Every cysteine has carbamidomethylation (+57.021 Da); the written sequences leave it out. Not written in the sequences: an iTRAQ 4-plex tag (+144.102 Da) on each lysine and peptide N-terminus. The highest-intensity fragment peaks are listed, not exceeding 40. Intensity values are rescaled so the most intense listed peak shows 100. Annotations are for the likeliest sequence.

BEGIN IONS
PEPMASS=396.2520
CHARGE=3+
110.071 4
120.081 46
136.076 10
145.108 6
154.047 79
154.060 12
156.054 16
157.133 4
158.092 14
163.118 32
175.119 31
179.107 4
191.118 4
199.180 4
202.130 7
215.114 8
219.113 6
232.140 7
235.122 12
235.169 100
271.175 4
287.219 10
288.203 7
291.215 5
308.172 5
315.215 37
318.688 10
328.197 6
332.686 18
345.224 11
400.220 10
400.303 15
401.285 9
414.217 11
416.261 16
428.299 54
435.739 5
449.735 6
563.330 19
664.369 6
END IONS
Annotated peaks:
m/z 175.119: y1
m/z 232.140: y2
m/z 345.224: y3
m/z 416.261: y4
m/z 563.330: y5
m/z 202.130: b1
m/z 315.215: b2
m/z 428.299: b3
m/z 158.092: y1-NH3
m/z 215.114: y2-NH3
m/z 328.197: y3-NH3
m/z 287.219: a2
m/z 400.303: a3
m/z 191.118: internal FA-CO
m/z 219.113: internal FA
m/z 120.081: imm F
m/z 145.108: cleaved tag
Putative peptide: GLIPVFALGR (confident, 99%)
Modifications: only the fixed ones | Formula: C54[13C]3H95N14[15N]O12 | Calculated mass: 1185.7356 Da | Precursor error: -1.2 ppm | Intensity explained: 44% | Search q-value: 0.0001

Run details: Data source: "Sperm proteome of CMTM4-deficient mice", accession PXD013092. The sample is from Mus musculus. Conditions of this sample: material: sperm; itraq mix: Cmtm4 knockout and wild type. Digestion enzyme: trypsin. Run on Q Exactive.